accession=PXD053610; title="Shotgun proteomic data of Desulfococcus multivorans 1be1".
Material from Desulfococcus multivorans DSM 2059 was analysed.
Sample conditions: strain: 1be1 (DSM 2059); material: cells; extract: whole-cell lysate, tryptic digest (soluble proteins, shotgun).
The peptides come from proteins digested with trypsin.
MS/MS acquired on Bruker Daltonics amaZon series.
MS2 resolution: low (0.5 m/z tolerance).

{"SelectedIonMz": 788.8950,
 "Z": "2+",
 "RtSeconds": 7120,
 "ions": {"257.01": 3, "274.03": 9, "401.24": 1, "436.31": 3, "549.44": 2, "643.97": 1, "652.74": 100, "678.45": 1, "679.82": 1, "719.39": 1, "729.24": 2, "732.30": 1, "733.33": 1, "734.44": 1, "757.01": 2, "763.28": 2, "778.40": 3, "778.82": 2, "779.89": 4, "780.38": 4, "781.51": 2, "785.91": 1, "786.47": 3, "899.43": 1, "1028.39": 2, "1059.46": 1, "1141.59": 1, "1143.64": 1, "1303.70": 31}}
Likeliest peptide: LC[Carbamidomethyl]PPTC[Carbamidomethyl]GLEINFR
Confidence: almost certain
Mods: carbamidomethylation on C2 and carbamidomethylation on C6 | Chemical formula: C68H109N19O20S2 | Mass error: +13.7 ppm | Explained intensity: 85% | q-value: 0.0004 | From protein: Heterodisulfide reductase, subunit A (HdrA) (dsmv_0617, S7TFB8) | Location: 59-71 | Taxon: Desulfococcus multivorans | Stretches of unproven order: L1-C2, P3-G7, N11-R13
Fragment ions:
652.74: y11²⁺
1303.70: y11
274.03: b2
779.89: p-H2O²⁺
257.01: b2-NH3
436.31: y3
786.47: b7
549.44: y4
678.45: y5
1141.59: b10
899.43: b8